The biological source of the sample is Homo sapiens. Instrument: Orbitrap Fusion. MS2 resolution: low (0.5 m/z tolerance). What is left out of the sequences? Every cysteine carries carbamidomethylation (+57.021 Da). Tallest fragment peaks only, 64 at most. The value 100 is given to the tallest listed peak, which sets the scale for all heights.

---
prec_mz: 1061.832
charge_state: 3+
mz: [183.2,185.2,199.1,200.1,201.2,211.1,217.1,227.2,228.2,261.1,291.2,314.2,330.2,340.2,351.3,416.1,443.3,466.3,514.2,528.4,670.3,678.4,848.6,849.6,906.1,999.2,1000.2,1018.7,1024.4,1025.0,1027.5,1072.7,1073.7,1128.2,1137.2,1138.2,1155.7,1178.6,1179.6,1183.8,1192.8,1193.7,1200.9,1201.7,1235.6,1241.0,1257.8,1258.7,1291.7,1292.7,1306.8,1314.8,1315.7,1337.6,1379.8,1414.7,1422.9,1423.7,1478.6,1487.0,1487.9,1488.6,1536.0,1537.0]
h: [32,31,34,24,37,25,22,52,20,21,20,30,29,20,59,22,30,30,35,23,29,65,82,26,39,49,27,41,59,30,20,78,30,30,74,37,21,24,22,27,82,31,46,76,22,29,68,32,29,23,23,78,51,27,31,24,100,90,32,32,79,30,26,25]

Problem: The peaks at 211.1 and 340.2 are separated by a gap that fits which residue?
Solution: The gap amounts to 129.1; the matching residue is glutamate (E) at residue mass 129.0.

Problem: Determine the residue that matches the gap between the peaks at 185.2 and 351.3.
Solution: Observed 166.1, residue mass 166.1, matched to arginine (R) with a heavy SILAC label.

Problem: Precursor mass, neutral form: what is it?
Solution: 3182.474 Da, obtained as 3 × (m/z − 1.00728).

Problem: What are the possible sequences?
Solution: {"LPESENLQEFWDNLIGGVDMVTDDDR(+10.01)R(+10.01)": 0.99}

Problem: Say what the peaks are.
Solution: 185.2 y1 | 351.3 y2 | 466.3 y3 | 291.2 y4++ | 1027.5 y8 | 514.2 y8++ | 848.6 y15++ | 906.1 y16++ | 999.2 y17++ | 1072.7 y18++ | 1137.2 y19++ | 1200.9 y20++ | 1257.8 y21++ | 1314.8 y22++ | 1422.9 y24++ | 1487.0 y25++ | 1536.0 y26++ | 1024.4 y26+++ | 211.1 b2 | 340.2 b3 | 670.3 b6 | 1488.6 b12 | 1337.6 y12-H2O | 1128.2 y19-H2O++ | 1235.6 b22-H2O++ | 183.2 a2 | 528.4 a5 or y14+++

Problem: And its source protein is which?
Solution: Fatty acid synthase (FASN, P49327), residues 13 to 39.